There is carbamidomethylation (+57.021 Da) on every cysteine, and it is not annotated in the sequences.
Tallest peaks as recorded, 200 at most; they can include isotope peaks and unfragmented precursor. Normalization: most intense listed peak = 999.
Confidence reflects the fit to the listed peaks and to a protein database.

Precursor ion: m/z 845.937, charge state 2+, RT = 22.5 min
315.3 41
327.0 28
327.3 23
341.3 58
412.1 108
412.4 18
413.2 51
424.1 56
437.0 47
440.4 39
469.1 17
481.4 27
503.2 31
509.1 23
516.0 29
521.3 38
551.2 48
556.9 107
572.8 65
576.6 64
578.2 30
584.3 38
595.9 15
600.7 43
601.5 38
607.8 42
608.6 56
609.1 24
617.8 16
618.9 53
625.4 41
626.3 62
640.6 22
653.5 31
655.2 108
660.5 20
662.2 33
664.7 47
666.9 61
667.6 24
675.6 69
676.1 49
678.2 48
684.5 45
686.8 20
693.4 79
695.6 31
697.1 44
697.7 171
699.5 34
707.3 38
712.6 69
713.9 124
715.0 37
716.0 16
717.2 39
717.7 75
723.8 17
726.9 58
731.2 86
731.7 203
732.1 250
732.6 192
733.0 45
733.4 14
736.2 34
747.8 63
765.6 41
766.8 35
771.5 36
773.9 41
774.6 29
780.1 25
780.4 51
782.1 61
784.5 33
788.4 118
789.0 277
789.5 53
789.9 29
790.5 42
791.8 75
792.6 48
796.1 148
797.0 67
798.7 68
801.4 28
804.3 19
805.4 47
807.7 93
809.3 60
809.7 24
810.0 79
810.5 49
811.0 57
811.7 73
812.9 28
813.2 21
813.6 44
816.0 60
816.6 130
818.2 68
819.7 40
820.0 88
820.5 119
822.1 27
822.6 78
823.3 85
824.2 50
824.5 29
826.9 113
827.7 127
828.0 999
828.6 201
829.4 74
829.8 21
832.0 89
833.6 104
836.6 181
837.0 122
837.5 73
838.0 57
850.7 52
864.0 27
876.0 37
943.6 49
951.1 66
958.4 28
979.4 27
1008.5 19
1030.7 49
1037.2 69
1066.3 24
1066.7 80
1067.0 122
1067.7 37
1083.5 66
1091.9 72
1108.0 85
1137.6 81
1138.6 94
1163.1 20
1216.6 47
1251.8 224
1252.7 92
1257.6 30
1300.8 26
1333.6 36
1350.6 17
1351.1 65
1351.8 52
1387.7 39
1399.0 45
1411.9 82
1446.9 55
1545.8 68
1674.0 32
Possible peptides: {"AGVIVNASENKSSSAEK": 0.99}
Monoisotopic mass: 1689.8533 Da | Cleavages seen: 7 of 16 | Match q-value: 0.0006 | Neutral mass: 1689.859 Da | Residues the ladder does not order: A1-I4, S8-K11, S14-K17
Labelled peaks:
| m/z | ion |
|---|---|
| 521.3 | y5 |
| 1137.6 | y11 |
| 1251.8 | y12 |
| 341.3 | b4 |
| 440.4 | b5 |
| 625.4 | b7 |
| 1083.5 | b11 |
| 1257.6 | b13 |
| 503.2 | y5-H2O |
| 1333.6 | y13-NH3 |
| 1545.8 | y15-NH3 |
| 823.3 | b9-H2O |
| 412.1 | a5 |
| 1066.7 | y10 or b11-NH3 |
| 837.0 | prec-H2O 2+ |
| 824.2 | b9-H2O isotope |
| 1252.7 | y12 isotope |

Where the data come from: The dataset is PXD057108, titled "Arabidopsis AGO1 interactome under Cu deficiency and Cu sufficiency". The sample was obtained from Arabidopsis thaliana. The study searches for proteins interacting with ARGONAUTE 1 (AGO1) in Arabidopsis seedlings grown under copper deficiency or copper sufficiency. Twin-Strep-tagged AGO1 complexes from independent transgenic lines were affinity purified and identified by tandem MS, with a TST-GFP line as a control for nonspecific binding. Sample details: strain: Col-0; material: seedlings; time: 12 days growth; extract: Strep-Tactin affinity purification of TST-AGO1 complexes. Protein digestion was performed with trypsin. MS instrument: Orbitrap Fusion | fragmentation: CID. The fragment scans are low resolution (about ±0.5 m/z).